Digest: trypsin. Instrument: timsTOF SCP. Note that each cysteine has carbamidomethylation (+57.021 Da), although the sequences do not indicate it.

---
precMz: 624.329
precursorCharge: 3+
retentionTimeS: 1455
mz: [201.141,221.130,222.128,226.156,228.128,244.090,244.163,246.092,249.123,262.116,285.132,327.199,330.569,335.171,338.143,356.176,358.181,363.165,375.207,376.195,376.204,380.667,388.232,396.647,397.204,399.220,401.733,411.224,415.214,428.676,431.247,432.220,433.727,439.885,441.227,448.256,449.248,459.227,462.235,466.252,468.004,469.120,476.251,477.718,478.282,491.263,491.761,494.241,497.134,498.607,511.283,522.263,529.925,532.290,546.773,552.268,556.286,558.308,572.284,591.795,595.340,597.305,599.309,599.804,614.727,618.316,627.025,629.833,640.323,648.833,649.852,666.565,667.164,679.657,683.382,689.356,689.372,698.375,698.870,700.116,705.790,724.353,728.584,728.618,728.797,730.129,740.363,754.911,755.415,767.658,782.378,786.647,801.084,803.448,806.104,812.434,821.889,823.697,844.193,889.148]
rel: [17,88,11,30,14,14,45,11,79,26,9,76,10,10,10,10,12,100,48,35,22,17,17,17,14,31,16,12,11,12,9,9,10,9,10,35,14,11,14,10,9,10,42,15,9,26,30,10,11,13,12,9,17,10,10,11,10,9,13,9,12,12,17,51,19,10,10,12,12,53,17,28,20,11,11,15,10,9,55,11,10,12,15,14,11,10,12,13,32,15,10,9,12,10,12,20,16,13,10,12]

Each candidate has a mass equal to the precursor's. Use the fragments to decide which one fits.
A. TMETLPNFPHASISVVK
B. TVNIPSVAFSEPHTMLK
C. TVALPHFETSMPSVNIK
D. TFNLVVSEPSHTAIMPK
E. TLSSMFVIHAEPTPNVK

D, peptide TFNLVVSEPSHTAIMPK.

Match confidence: almost certain, 99%
Marked peaks: a2 = 221.130; y2-H2O = 226.156; y2 = 244.163; b2 = 249.123; a3 = 335.171; y3-NH3 = 358.181; b3 = 363.165; y3 = 375.207; y7(2+) = 399.220; y8-H2O(2+) = 433.727; a4 = 448.256; b4-NH3 = 459.227; b4 = 476.251; y9(2+) = 491.263; y9(2+) isotope = 491.761; y10-H2O(2+) = 546.773; b11-H2O(2+) = 597.305; y11(2+) = 599.309; prec-H2O(3+) = 618.316; y12-NH3(2+) = 640.323; y12(2+) = 648.833; y13-H2O(2+) = 689.356; y13(2+) = 698.375; y14(2+) = 754.911